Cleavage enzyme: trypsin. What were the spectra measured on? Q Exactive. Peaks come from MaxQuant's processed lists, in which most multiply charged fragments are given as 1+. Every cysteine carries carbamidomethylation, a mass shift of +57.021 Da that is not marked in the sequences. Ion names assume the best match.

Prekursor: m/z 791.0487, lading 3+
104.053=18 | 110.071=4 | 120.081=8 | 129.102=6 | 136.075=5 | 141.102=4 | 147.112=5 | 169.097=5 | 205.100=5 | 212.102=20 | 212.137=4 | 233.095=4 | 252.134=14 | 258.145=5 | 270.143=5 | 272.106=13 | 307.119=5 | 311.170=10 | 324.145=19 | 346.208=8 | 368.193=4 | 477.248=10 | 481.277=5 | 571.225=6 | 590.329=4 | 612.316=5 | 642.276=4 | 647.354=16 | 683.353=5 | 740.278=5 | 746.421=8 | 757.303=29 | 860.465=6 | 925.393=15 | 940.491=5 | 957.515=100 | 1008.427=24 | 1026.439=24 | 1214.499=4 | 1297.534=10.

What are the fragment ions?
104.05 is Imm-M, 110.07 is Imm-H, 120.08 is Imm-F, 129.10 is y1-H2O, 141.10 is int PA-CO, 147.11 is y1, 169.10 is int PA, 205.10 is int TM-CO, 212.10 is int PN, 233.10 is int TM, 252.13 is int PAT-H2O, 258.15 is y2-NH3, 270.14 is int PAT, 311.17 is int VPN, 324.15 is b2, 346.21 is y3, 368.19 is int PNVG, 477.25 is y4, 481.28 is int PNVGL, 590.33 is y5, 612.32 is int PNVGLM, 642.28 is b5, 647.35 is y6, 740.28 is b6-NH3, 746.42 is y7, 757.30 is b6, 860.47 is y8, 925.39 is b8, 940.49 is y9-NH3, 957.52 is y9, 1008.43 is b9-H2O, 1026.44 is b9, 1214.50 is b11, 1297.53 is b12-H2O

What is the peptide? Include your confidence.
WHGNFDPATMGTVPNVGLMAQK - near certain

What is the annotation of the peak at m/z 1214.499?
At m/z 1214.499 the ion is b11, which denotes the first 11 residues (WHGNFDPATMG), charge 1+.